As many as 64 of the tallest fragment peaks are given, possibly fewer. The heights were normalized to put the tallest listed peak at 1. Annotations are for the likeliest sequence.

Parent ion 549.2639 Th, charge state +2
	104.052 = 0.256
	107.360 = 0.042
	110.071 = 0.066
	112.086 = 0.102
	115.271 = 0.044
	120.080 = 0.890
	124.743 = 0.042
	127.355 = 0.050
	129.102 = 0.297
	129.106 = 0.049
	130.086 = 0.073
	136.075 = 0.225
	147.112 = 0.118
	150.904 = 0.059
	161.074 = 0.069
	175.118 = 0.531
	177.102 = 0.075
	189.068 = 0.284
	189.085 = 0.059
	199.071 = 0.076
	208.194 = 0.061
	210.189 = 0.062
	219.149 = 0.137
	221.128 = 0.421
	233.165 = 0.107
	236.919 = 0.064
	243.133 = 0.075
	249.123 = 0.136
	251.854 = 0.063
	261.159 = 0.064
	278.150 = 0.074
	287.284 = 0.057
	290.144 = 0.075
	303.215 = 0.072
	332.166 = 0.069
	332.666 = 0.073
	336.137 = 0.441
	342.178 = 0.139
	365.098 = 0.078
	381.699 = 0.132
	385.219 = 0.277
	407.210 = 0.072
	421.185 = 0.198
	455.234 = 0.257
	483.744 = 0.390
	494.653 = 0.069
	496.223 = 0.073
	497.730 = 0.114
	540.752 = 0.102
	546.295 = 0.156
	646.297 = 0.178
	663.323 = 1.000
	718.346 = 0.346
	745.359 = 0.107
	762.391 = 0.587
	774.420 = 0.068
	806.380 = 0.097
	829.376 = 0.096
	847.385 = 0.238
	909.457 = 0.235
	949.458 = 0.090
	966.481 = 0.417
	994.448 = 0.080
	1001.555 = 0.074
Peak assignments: 175.12: y1 +R, 290.14: y2 +D, 421.19: y3 +M, 663.32: y5 +NK, 332.17: y5²⁺, 762.39: y6 +V, 381.70: y6²⁺, 909.46: y7 +F, 455.23: y7²⁺, 966.48: y8 +G, 483.74: y8²⁺, 189.07: b2 +MG, 336.14: b3 +F, 646.30: y5-NH3, 745.36: y6-NH3, 949.46: y8-NH3, 161.07: a2, 540.75: precursor-NH3²⁺, 104.05: imm(M), 112.09: imm(R-NH3), 120.08: imm(F)
Match: MGFVNKMDR (0.99)
Calculated monoisotopic mass: 1096.5158 Da; Matched intensity: 58%; Backbone bonds with an ion: 7 of 8; Source protein: Elongation factor G (fusA, A5FMY3); Protein positions: 142-150; Order not shown by the fragments: N5-K6
Likely also present: IDRYYSSESTFEGDNERK (4+), giving 147.11: y1, 303.22: y2, 385.22: b3, 546.30: y4, 718.35: y6, 847.39: y7

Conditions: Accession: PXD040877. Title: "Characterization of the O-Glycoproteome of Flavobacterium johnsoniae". Sample origin: Flavobacterium johnsoniae UW101. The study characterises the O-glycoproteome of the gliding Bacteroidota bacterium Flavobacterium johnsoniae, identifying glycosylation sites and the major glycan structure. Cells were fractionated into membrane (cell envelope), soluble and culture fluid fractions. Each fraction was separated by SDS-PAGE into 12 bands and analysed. Recorded for this sample: strain: UW101; extract: SDS-PAGE gel bands, trypsin digest. Protein digestion was performed with trypsin. Source instrument: Orbitrap Fusion Lumos.